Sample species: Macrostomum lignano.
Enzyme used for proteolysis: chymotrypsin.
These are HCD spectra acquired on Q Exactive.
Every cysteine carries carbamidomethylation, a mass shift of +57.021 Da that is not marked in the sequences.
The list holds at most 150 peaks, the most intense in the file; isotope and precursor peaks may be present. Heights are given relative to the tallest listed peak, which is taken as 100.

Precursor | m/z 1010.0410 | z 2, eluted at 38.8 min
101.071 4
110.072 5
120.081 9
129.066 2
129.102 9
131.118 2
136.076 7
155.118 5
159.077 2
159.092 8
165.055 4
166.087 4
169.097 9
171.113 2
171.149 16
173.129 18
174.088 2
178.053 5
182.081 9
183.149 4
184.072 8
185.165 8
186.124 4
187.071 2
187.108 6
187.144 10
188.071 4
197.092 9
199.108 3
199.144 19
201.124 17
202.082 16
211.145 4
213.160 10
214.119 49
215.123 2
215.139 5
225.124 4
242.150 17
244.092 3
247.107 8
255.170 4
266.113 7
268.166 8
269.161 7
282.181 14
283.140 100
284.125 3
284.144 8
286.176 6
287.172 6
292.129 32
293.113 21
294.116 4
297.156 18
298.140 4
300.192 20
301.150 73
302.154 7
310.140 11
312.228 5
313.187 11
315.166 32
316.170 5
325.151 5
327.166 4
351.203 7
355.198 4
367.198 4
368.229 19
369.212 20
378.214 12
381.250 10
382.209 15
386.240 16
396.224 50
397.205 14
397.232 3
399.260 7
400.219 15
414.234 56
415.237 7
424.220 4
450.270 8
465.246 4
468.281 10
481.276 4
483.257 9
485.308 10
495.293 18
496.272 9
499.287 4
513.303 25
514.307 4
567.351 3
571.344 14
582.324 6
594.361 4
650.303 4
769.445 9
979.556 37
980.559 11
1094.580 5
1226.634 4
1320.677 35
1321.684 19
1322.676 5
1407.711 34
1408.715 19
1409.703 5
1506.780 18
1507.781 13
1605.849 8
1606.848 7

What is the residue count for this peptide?
The peptide is 18 residues long.

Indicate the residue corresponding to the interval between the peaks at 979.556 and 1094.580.
A difference of 115.024 is observed; it matches aspartate (D), residue mass 115.027.

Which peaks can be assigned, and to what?
182.081 [y(1)], 310.140 [y(2)], 979.556 [y(8)], 1094.580 [y(9)], 1320.677 [y(11)], 1407.711 [y(12)], 1506.780 [y(13)], 1605.849 [y(14)], 214.119 [b(2)], 301.150 [b(3)], 414.234 [b(4)], 513.303 [b(5)], 292.129 [y(2)-H2O], 293.113 [y(2)-NH3], 197.092 [b(2)-NH3], 283.140 [b(3)-H2O], 284.125 [b(3)-NH3], 396.224 [b(4)-H2O], 397.205 [b(4)-NH3], 495.293 [b(5)-H2O], 496.272 [b(5)-NH3], 594.361 [b(6)-H2O], 186.124 [a(2)], 386.240 [a(4)], 485.308 [a(5)], 169.097 [internal-VS-H2O], 171.149 [internal-VV-CO], 173.129 [internal-SI-CO], 174.088 [internal-NS-CO], 184.072 [internal-NS-H2O], 185.165 [internal-IV-CO], 187.108 [internal-VS], 199.144 [internal-VV], 201.124 [internal-SI], 202.082 [internal-NS], 213.160 [internal-IV], 242.150 [internal-IQ], 268.166 [internal-VVS-H2O], 282.181 [internal-SIV-H2O], 286.176 [internal-VVS], 297.156 [internal-NSI-H2O], 300.192 [internal-SIV], 312.228 [internal-IVV], 315.166 [internal-NSI], 399.260 [internal-SIVV], 101.071 [immonium Q], 136.076 [immonium Y], 215.123 [b(2) 13C], 284.144 [b(3)-H2O 13C], 294.116 [y(2)-NH3 13C], 302.154 [b(3) 13C], 316.170 [internal-NSI 13C], 415.237 [b(4) 13C], 514.307 [b(5) 13C], 980.559 [y(8) 13C], 1321.684 [y(11) 13C], 1408.715 [y(12) 13C], 1507.781 [y(13) 13C], 1606.848 [y(14) 13C]

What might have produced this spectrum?
VNSIVVSPEDTRVSIIQY
Conf.: high

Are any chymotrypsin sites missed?
None.

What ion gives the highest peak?
Peak m/z 283.140 -> b(3)-H2O: the first 3 residues (VNS), charge 1+ after loss of water.

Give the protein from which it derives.
VWFA domain-containing protein (A0A1I8G8D6), residues 3728 to 3745 (shared; other genes: 3).